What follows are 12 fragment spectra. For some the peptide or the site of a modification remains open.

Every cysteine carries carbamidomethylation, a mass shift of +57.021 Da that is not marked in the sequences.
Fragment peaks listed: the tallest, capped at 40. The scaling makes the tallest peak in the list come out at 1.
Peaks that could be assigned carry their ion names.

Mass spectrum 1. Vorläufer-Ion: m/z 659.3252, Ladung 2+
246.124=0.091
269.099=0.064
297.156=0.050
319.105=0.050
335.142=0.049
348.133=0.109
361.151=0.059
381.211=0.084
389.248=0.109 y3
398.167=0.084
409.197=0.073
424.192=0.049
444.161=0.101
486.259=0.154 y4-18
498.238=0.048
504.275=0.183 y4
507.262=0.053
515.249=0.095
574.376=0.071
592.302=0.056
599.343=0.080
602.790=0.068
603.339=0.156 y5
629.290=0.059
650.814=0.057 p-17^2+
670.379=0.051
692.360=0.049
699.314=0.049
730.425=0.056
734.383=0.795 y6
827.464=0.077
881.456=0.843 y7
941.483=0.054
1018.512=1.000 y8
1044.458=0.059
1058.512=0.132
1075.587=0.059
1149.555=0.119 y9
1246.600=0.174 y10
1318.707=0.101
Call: APMHFMVDTLR, 99%
Molecular formula: C58H92N16O15S2
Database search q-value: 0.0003
Order not shown by the fragments: T9-R11

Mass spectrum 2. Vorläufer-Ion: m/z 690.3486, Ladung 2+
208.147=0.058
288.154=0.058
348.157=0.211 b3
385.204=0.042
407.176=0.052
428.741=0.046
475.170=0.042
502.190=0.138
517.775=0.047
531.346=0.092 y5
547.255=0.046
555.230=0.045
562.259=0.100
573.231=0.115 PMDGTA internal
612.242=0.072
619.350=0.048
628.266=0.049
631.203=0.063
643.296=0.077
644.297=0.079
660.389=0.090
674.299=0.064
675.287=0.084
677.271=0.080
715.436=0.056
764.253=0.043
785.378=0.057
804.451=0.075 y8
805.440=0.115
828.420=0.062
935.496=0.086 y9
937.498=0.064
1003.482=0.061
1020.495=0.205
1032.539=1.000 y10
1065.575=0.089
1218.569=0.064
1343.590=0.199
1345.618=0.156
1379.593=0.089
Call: M[Oxidation]SIPMDGTAVITK, 90%
Molecular formula: C58H102N14O20S2
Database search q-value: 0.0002
Order not shown by the fragments: M1-I3, D6-T8, A9-K13

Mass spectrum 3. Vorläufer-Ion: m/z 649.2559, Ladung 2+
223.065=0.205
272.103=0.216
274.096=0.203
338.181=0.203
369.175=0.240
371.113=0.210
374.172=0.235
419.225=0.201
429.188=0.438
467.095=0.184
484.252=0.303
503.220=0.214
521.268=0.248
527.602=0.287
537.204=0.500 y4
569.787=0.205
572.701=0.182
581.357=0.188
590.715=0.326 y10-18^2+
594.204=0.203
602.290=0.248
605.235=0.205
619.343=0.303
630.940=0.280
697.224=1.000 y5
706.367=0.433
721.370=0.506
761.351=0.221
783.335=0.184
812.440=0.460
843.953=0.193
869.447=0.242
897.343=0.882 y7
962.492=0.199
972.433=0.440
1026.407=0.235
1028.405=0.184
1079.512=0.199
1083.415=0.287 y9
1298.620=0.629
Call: VDGESLCDDCK, 90%
Molecular formula: C49H80N14O23S2
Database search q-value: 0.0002
Order not shown by the fragments: V1-D2, G3-E4, S5-L6, D8-K11

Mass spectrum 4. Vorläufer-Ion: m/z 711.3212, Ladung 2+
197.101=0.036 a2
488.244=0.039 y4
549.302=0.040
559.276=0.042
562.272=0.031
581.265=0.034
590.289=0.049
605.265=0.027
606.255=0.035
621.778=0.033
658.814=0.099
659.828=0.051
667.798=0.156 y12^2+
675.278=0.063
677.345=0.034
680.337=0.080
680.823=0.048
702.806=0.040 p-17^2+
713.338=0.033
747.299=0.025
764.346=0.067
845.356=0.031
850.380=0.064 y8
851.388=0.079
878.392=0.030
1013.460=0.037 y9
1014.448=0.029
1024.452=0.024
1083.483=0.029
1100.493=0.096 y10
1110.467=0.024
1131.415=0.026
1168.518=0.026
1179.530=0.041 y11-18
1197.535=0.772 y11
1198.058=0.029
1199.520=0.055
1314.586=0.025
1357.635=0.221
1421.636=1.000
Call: SHPSYSSTSPSER, 99%
Molecular formula: C58H88N18O24
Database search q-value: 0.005
Order not shown by the fragments: S6-S9, P10-R13

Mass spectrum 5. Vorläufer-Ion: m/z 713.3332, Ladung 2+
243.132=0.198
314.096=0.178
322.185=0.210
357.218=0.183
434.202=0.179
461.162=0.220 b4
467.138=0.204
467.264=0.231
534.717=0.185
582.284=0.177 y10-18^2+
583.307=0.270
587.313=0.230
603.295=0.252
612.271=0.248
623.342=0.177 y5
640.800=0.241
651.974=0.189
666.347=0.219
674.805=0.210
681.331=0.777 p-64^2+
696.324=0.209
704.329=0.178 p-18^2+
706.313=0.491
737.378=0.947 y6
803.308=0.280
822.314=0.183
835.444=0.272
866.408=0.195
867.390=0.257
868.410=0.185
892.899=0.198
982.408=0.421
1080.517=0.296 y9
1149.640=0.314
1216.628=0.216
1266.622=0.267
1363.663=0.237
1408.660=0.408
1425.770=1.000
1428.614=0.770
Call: M[Oxidation]PTDDINFESLK, 90%
Molecular formula: C61H96N14O23S
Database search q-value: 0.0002
Order not shown by the fragments: M1-T3, D5-I6, F8-K12

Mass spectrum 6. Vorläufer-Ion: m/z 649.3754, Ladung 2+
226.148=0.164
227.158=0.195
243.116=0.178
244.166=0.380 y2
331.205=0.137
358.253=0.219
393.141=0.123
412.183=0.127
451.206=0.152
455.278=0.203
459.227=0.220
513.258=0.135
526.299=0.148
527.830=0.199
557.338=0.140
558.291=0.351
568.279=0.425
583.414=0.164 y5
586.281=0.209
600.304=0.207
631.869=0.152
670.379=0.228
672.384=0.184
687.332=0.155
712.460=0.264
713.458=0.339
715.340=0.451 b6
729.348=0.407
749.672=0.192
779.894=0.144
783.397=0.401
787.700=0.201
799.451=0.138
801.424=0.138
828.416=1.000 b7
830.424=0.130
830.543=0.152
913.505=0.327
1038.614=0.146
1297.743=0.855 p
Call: QFQVDPLLLPK, 40%; LLKFPLGPCPR, 10%

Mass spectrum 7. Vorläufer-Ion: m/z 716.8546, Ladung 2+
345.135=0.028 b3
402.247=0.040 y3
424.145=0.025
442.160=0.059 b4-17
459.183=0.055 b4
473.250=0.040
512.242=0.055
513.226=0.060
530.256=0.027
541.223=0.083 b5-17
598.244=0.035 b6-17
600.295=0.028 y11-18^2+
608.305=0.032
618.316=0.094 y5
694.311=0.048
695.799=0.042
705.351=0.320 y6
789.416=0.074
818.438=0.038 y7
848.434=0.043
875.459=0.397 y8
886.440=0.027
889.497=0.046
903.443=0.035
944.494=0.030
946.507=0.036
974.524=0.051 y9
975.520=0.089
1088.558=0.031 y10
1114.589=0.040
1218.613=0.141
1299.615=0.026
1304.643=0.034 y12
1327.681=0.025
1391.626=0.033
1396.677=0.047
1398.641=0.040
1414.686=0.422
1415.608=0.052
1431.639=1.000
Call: QSENVGLSSELNR, 99%
Molecular formula: C57H97N19O24
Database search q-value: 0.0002
Order not shown by the fragments: S2-E3, S9-E10, L11-R13

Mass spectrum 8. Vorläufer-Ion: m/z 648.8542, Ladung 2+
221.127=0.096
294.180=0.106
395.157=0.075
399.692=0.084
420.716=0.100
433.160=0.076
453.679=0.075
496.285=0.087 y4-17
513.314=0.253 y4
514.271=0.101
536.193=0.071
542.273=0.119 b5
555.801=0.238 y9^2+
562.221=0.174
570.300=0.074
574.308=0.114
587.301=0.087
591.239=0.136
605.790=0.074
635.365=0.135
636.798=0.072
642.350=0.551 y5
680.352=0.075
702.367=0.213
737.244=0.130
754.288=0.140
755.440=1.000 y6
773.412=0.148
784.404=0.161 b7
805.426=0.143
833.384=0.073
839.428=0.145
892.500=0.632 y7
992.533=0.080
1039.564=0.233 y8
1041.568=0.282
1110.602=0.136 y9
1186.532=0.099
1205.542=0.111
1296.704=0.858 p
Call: SVAFHLEPQLR, 99%
Molecular formula: C59H93N17O16
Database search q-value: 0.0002
Order not shown by the fragments: S1-V2, P8-R11

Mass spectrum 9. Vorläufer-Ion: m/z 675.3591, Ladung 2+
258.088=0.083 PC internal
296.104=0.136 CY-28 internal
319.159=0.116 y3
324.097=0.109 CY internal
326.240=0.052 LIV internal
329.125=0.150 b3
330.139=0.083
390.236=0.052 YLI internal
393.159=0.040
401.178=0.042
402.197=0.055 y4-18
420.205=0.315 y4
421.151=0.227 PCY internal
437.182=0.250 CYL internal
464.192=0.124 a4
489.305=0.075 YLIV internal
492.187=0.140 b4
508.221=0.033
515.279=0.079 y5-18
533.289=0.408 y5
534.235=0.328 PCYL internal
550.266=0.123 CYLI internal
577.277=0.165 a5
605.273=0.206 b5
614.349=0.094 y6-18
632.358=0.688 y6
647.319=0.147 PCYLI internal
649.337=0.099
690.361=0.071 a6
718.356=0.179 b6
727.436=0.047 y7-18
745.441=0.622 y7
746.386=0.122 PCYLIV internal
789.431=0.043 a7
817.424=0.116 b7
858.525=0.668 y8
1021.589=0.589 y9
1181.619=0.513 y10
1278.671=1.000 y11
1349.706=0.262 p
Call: APCYLIVLTDGK, 99%
Molecular formula: C61H100N14O18S
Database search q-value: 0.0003
Order not shown by the fragments: D10-K12

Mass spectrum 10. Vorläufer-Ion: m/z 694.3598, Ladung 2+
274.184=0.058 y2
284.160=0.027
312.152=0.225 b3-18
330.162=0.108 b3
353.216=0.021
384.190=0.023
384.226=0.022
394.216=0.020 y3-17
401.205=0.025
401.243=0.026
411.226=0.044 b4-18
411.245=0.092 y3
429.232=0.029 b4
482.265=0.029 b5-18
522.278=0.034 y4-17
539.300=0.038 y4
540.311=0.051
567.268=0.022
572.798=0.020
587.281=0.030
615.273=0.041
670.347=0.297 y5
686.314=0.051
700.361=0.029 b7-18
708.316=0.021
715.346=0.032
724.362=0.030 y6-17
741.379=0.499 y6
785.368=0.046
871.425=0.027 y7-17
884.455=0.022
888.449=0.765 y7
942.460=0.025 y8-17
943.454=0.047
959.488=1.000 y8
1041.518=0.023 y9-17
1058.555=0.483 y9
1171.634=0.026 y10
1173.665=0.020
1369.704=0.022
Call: ESLVAFAMQHVR, 99%
Molecular formula: C61H98N18O17S
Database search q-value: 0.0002
Order not shown by the fragments: E1-S2, V11-R12

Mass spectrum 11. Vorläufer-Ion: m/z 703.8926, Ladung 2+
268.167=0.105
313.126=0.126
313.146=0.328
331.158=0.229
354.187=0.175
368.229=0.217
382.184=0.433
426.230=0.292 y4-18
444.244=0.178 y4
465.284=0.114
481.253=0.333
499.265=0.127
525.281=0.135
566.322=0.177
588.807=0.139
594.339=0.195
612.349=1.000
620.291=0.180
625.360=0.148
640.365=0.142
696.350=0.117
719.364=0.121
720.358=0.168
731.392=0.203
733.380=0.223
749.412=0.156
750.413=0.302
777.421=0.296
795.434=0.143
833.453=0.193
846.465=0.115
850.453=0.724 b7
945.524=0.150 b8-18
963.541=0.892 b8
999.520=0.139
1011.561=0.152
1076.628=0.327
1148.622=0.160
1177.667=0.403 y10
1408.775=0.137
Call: QTSTLRYIEAPK, 70%

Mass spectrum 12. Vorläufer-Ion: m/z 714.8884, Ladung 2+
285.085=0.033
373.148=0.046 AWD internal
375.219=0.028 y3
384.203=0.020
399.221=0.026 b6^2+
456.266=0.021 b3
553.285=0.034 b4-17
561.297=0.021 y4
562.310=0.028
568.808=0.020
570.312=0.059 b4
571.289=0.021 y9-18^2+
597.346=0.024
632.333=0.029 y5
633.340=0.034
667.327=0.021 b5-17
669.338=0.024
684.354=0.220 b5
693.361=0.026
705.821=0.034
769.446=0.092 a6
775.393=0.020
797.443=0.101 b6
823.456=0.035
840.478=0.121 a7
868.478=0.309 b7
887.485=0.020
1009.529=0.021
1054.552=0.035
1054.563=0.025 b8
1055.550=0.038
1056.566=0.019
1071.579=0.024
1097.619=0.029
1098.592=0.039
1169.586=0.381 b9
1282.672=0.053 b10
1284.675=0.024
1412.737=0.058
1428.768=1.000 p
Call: RLWNNLAWDLK, 99%
Molecular formula: C67H101N19O16
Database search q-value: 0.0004
Order not shown by the fragments: R1-W3

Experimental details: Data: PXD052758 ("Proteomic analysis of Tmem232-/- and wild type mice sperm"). This one is from Mus musculus. The protein sample was treated with trypsin for digestion. Instrument: timsTOF Pro. Peaks come from MaxQuant's processed lists, in which most multiply charged fragments are given as 1+.